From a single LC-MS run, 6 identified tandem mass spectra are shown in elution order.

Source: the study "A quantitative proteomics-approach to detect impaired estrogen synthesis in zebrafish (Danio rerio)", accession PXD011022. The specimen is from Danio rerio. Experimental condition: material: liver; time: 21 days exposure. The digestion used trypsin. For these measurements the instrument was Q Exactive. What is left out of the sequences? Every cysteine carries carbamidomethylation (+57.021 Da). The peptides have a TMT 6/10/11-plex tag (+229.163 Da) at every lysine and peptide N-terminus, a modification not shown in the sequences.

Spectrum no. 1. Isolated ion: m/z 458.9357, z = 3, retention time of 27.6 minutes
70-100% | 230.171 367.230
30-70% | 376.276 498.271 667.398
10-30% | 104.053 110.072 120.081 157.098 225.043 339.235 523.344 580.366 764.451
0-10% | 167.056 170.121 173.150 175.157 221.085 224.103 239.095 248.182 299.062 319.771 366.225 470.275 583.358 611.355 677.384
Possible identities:
1. HMLPSGFK (high)
Matched peaks:
ion	m/z
immonium M	104.053
immonium H	110.072
immonium F	120.081
whole tag	230.171
a1	339.235
b1	367.230
y1	376.276
a2	470.275
b2	498.271
y2	523.344
y3	580.366
a3	583.358
b3	611.355
y4	667.398
y5	764.451

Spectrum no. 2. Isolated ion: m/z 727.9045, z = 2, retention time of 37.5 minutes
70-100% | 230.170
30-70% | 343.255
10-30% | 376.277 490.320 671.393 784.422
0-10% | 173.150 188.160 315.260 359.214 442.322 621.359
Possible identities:
1. LVNDYMNK (high)
Matched peaks:
ion	m/z
whole tag	230.170
a1	315.260
b1	343.255
y1	376.277
b2	442.322
y2	490.320
y3	621.359
b4	671.393
y4	784.422

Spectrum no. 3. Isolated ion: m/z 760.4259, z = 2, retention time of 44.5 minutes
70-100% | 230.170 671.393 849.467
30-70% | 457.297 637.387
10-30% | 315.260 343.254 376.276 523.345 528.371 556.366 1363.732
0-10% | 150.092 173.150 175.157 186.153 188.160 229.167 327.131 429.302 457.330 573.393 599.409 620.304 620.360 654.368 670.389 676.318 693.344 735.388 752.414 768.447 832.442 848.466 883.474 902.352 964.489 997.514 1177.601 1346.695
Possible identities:
1. LNVDPDNFK (high)
Matched peaks:
ion	m/z
whole tag	230.170
a1	315.260
internal PDN	327.131
b1	343.254
y1	376.276
a2	429.302
b2	457.297
y2	523.345
a3	528.371
b3	556.366
y3-NH3	620.360
y3	637.387
b4-NH3	654.368
b4	671.393
y4-NH3	735.388
y4	752.414
b5	768.447
y5-NH3	832.442
y5	849.467
b6	883.474
y6	964.489
b7	997.514
y8	1177.601

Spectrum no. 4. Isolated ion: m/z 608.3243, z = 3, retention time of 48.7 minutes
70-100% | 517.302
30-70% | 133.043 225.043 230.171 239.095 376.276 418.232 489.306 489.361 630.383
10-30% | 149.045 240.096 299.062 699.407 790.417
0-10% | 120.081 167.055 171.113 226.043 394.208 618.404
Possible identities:
1. MGVLCPTGCELK (high)
Matched peaks:
ion	m/z
immonium C(cam)	133.043
whole tag	230.171
y1	376.276
b2	418.232
a3	489.306
y2	489.361
b3	517.302
y3	618.404
b4	630.383
b5	790.417

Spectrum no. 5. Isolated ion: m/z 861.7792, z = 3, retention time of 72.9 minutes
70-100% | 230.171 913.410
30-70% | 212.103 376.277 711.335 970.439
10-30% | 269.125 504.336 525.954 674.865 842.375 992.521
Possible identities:
1. SFCSMAGPNLIAIGSSDAAQK (fairly high)
Matched peaks:
ion	m/z
internal PN	212.103
whole tag	230.171
internal GPN	269.125
y1	376.277
y2	504.336
b4	711.335
b5	842.375
b6	913.410
b7	970.439
y8	992.521

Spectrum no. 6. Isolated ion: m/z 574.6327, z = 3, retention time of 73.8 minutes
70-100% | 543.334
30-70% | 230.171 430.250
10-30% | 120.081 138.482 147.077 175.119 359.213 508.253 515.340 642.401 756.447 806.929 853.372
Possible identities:
1. EALVNLSEEFGER (high)
Matched peaks:
ion	m/z
immonium F	120.081
y1	175.119
whole tag	230.171
b1	359.213
b2	430.250
y4	508.253
a3	515.340
b3	543.334
b4	642.401
b5	756.447
y7	853.372